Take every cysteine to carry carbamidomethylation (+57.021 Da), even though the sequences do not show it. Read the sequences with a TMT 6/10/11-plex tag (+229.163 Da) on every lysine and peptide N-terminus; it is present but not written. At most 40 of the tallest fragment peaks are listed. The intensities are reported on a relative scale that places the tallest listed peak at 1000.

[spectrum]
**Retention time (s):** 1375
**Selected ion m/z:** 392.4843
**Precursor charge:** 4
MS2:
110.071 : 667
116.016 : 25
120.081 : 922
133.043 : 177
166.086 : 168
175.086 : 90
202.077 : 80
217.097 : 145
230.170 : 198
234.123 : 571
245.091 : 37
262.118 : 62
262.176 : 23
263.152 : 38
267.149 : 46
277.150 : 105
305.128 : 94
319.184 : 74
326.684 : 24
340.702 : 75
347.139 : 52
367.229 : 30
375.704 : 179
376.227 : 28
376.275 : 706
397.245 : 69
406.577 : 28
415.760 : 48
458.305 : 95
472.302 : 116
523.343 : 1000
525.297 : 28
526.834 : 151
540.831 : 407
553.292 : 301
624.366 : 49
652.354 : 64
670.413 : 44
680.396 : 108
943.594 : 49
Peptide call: KGEGIHHLAF 65% / something unlisted 35%
Marked peaks: 166.086 = y1, 415.760 = b4++, 943.594 = b5, 472.302 = b5++, 540.831 = b6++, 406.577 = b7+++, 110.071 = Imm-H, 120.081 = Imm-F, 230.170 = cleaved tag

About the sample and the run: The material is from Chryseobacterium sp. P567. Recorded for this sample: strain: WX1; material: cells; time: 24 h; medium: doxycycline degradation medium. Peptides were generated by digestion with trypsin. Instrument: Orbitrap Exploris 480; fragmentation: HCD.